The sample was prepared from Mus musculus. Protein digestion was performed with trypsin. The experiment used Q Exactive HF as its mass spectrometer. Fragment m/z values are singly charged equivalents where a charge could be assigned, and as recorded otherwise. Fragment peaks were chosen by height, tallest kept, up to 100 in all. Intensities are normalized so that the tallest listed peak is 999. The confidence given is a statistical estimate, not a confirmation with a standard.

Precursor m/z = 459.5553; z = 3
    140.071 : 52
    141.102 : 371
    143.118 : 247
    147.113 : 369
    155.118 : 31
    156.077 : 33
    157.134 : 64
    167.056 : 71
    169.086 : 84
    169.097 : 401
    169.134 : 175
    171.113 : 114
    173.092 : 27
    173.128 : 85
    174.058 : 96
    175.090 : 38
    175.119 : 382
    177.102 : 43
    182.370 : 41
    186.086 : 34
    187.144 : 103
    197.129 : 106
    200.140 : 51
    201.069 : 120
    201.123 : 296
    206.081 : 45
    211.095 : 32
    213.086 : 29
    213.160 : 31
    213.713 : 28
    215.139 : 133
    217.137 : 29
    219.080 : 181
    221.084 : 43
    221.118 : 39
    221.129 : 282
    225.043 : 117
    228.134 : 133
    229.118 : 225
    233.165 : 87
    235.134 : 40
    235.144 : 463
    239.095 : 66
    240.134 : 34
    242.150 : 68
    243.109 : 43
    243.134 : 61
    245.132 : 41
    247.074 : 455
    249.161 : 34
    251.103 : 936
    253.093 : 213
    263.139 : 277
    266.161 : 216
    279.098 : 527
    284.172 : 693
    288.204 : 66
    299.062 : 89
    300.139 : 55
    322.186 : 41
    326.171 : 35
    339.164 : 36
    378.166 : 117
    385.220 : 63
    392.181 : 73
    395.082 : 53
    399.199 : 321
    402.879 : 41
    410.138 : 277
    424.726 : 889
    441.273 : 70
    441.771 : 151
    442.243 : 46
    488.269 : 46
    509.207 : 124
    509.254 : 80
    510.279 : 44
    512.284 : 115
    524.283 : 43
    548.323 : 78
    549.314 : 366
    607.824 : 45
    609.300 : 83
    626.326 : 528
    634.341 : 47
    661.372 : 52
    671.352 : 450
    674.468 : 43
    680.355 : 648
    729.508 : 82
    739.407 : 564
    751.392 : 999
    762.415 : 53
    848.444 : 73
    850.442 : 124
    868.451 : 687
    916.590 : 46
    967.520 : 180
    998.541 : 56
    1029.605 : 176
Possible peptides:
1. MDYVEINIDHK, secure
Modifications: none
Calculated mass: 1375.6442 Da
Matched intensity: 30%
Bond coverage: 9 of 10
Source protein: Vigilin (Hdlbp, Q8VDJ3)
Protein's organism: Mus musculus
Order not shown by the fragments: M1-D2
Assignments:
y1 147.113
a2 219.080
b2 247.074
y2-H2O 266.161
y2 284.172
DYV internal 378.166
YVE internal 392.181
y3 399.199
b3 410.138
b4 509.207
y4 512.284
y5-NH3 609.300
y5 626.326
y6 739.407
y7-H2O 850.442
y7 868.451
y8 967.520